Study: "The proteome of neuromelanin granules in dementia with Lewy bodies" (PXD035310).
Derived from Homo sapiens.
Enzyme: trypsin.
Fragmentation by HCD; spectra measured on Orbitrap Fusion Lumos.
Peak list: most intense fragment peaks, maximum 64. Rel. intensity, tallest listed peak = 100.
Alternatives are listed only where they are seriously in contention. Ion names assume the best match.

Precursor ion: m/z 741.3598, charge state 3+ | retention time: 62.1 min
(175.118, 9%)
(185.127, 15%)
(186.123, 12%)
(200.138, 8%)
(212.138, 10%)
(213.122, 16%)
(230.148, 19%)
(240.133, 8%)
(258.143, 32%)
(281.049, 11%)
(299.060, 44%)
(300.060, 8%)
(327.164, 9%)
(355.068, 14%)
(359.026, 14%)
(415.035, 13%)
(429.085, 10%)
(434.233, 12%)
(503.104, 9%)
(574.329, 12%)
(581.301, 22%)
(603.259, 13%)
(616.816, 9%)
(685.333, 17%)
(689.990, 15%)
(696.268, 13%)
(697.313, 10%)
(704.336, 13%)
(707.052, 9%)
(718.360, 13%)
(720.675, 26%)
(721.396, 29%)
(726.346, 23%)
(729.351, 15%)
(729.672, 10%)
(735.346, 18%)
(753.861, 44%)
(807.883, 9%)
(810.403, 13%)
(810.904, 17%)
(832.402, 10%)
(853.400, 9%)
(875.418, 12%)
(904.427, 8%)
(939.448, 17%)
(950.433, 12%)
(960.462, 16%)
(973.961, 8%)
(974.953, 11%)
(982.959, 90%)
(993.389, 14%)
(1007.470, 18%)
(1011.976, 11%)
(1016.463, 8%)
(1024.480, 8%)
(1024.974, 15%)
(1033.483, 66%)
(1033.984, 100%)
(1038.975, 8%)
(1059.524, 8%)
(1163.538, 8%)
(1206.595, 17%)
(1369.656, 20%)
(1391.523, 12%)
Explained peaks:
y1 +R: 175.118
y4 +TSA: 434.233
y5 +F: 581.301
y6 +H: 718.360
y7 +N: 832.402
y8 +Q: 960.462
y9 +V: 1059.524
y10 +F: 1206.595
y11 +Y: 1369.656
y11^2: 685.333
y12^2 +H: 753.861
y13^2 +L: 810.403
y15^2 +EE: 939.448
y16^2 +S: 982.959
y17^2 +T: 1033.483
b2 +(+57.02)-VT: 258.143
b5 +SEE: 603.259
b7 +LH: 853.400
b8 +Y: 1016.463
b9 +F: 1163.538
b17^2: 1024.480
y16-18^2: 973.961
y17-17^2: 1024.974
b2-18: 240.133
b3-18: 327.164
a2: 230.148
p-18^3: 735.346
y13^2 isotope: 810.904
y17^2 isotope: 1033.984
Hits:
  (+57.02)-VTSEELHYFVQNHFTSAR [80%]
  something unlisted [20%]